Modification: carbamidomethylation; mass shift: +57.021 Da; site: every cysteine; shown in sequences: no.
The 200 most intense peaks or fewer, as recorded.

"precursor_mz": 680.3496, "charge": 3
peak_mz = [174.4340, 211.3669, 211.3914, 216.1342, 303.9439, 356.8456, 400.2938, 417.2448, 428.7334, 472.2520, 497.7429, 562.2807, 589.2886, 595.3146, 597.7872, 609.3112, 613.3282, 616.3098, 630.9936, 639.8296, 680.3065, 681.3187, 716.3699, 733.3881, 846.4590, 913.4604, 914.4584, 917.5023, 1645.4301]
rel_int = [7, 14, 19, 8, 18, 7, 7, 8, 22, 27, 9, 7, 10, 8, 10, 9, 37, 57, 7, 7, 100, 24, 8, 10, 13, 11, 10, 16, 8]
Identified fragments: {"733.39": "y7", "846.46": "y8 +L", "917.50": "y9 +A", "216.13": "b2 +SK", "472.25": "b4 +QQ", "609.31": "b5 +H", "497.74": "b8^2 +QEQ", "716.37": "y7-17"}
Rank 1: SKQQHQEQQALQQSATAK
Posterior probability: 90%
Modified residues: none | Calculated monoisotopic mass: 2038.0192 Da | Bond coverage: 7 of 17 | From protein: Early endosome antigen 1 (Eea1, Q8BL66) | Observed mass: 2038.027 Da | Residues whose order the peaks leave open: S1-K2, Q6-Q8, Q12-K18

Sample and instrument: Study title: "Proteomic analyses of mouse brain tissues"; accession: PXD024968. Taxonomy: Mus musculus. Peptides were produced with trypsin as the protease. MS/MS on Q Exactive HF, fragmentation by HCD.